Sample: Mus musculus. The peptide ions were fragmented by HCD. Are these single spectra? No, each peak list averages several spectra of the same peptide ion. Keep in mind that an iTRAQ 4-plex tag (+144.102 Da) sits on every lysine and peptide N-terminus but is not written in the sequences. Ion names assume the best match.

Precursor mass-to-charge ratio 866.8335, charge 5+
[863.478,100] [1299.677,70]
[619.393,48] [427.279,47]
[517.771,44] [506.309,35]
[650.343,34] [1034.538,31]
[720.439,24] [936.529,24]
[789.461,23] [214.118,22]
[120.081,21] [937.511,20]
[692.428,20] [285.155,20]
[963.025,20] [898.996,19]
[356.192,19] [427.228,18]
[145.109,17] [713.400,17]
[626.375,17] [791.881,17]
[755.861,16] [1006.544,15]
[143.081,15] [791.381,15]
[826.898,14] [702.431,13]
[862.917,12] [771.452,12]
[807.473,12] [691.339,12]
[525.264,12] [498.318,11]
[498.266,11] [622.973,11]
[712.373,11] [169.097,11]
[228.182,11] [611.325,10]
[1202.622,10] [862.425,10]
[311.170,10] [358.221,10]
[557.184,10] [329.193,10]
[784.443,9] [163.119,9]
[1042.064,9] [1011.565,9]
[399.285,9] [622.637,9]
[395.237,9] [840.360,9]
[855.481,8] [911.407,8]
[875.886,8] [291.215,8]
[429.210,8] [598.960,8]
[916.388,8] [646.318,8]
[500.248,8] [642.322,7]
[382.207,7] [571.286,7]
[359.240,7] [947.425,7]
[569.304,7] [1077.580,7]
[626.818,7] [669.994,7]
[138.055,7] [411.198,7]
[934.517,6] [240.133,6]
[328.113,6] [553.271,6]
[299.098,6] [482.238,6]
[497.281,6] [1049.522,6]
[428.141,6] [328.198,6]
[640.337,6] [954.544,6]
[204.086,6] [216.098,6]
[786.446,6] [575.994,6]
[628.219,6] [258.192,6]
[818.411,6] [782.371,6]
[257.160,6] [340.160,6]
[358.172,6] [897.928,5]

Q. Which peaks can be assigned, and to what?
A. {"120.08": "imm(F)", "143.08": "internal-AA", "145.11": "whole tag", "169.10": "internal-AP", "214.12": "internal-AAA", "216.10": "internal-ASG", "240.13": "internal-AAP", "258.19": "b1", "285.16": "internal-AAAA", "329.19": "y3", "359.24": "b2", "427.28": "internal-PGK", "497.28": "y5", "498.32": "internal-APGK", "506.31": "b3", "517.77": "y11²⁺", "575.99": "y17³⁺", "611.33": "y7", "619.39": "b4", "650.34": "y14²⁺", "692.43": "internal-PGKPPA", "702.43": "b5-H2O", "712.37": "y8", "720.44": "b5", "786.45": "y15²⁺", "789.46": "b6-H2O", "807.47": "b6", "863.48": "y17²⁺", "899.00": "y18²⁺", "934.52": "y19²⁺", "936.53": "b7-H2O", "954.54": "b7", "963.03": "y20²⁺", "1006.54": "y21²⁺", "1011.57": "b8", "1034.54": "y11", "1042.06": "y22²⁺", "1077.58": "y23²⁺", "1202.62": "y13", "1299.68": "y14"}

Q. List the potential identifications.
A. ITFITSFGGS(ph)DEEAAAAAAAAAASGAAPGKPPAPPQTGGPAPGR, 95%

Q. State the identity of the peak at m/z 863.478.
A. Assignment for m/z 863.478: y17²⁺, i.e. the last 17 residues (PGKPPAPPQTGGPAPGR), charge 2+.